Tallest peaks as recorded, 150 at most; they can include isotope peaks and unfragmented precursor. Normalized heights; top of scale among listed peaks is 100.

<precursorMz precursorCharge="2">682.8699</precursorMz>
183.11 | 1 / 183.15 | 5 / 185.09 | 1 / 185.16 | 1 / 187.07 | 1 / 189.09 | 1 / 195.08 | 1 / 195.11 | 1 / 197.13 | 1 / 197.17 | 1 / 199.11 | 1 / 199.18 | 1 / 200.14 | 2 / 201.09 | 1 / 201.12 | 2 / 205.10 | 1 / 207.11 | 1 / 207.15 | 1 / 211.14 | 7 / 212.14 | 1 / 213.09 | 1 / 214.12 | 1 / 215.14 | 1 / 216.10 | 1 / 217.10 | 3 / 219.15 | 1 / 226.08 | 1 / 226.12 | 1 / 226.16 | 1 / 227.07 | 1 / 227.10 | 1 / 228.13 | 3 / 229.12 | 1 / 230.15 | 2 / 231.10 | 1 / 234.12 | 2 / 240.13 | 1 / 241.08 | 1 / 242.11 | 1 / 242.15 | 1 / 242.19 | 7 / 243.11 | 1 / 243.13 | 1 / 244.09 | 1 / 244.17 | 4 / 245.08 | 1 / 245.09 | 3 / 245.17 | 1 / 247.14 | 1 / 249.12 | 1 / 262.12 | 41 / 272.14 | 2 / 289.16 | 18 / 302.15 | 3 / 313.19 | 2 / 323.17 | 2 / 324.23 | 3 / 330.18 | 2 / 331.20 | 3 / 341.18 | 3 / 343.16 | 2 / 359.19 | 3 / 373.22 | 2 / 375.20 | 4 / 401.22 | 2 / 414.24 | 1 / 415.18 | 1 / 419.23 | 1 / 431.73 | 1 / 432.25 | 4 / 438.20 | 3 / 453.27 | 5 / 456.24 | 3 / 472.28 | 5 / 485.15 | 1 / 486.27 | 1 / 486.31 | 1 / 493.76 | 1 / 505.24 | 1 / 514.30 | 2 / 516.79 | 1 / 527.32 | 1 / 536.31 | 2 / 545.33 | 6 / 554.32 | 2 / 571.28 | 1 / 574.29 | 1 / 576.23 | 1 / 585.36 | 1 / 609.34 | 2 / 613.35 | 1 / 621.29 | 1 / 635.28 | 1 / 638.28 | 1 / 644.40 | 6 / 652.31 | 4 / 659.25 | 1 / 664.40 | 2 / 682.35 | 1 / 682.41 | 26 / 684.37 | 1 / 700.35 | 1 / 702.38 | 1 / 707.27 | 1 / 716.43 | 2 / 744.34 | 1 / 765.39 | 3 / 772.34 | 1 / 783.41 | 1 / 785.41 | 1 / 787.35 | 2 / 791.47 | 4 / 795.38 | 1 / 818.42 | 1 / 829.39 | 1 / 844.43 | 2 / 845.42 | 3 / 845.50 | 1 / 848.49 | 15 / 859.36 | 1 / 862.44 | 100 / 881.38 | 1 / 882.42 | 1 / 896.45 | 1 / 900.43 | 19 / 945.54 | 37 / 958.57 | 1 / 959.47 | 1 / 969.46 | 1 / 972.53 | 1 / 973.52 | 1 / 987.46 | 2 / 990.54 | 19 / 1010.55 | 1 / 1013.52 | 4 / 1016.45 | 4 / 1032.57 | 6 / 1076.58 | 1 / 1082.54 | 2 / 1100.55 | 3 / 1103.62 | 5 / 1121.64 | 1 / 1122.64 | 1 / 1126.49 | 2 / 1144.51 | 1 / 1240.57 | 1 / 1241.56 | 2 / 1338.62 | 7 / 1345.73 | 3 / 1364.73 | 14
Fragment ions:
- 289.16: y2+ +NR
- 505.24: y4+ +TD
- 652.31: y5+ +F
- 765.39: y6+ +I
- 862.44: y7+ +P
- 431.73: y7++
- 990.54: y8+ +K
- 1103.62: y9+ +I
- 609.34: y10++ +N
- 262.12: b2+ +FN
- 375.20: b3+ +I
- 1076.58: b9+
- 272.14: y2-NH3+
- 635.28: y5-NH3+
- 844.43: y7-H2O+
- 845.42: y7-NH3+
- 972.53: y8-H2O+
- 973.52: y8-NH3+
- 245.09: b2-NH3+
- 486.27: b4-NH3+
- 472.28: b8-H2O++
- 234.12: a2+
- 1364.73: p+
- 183.15: int(PI-CO)
- 200.14: int(NI-CO)
- 211.14: int(PI)
- 226.16: int(KP)
- 228.13: int(NI)
- 242.19: int(IK)
- 249.12: int(FT)
- 486.31: int(KPIF)
- 574.29: int(PIFTD)
Assignment: FNIKPIFTDNR
P(correct): 99%
Chemical formula: C63H97N17O17; Theoretical neutral mass: 1363.7248 Da; Backbone bonds with an ion: 8 of 10; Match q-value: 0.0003; Protein: Acetyl-CoA carboxylase (ACC1, Q00955); Precursor neutral mass: 1363.725 Da; Residues the ladder does not order: T8-D9, N10-R11

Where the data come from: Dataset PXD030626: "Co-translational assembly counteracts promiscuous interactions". The sample is from Saccharomyces cerevisiae. Conditions of this sample: material: affinity pull-down eluate. The digest was prepared with trypsin. The peptides were measured on Orbitrap Fusion Lumos. Where isotope peaks gave a fragment's charge, it was converted to its singly charged m/z.